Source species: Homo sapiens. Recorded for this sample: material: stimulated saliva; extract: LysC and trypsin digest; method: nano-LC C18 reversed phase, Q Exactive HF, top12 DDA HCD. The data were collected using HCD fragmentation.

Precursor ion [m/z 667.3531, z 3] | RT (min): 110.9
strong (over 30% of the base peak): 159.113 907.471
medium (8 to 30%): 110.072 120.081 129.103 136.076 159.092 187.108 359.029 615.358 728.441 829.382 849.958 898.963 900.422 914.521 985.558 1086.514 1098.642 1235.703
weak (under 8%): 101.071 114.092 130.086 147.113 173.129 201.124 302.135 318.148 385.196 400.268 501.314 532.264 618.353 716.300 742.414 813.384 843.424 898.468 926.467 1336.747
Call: SVDSQFTHLAWINTPRK (confidence 99%)
Formula: C90H138N26O26 | Explained intensity: 83% | Backbone bonds with an ion: 13 of 16 | Protein: Peroxiredoxin-2 (PRDX2, P32119) | Residues whose order the peaks leave open: S1-V2, S4-Q5, P15-R16
Peak assignments: a2 = 159.113, y15++ = 907.471, y8 = 985.558, y5 = 615.358, b2 = 187.108, y7 = 914.521, F immonium = 120.081, y9 = 1098.642, y15-NH3++ = 898.963, y6 = 728.441, y14++ = 849.958, b10 = 1086.514, W immonium = 159.092, y10 = 1235.703, H immonium = 110.072, y1-H2O = 129.103, y3 = 400.268, y15-H2O++ = 898.468, y12++ = 742.414, b3 = 302.135, Q immonium = 101.071, y11 = 1336.747, y4 = 501.314, y10++ = 618.353, y1 = 147.113, y1-NH3 = 130.086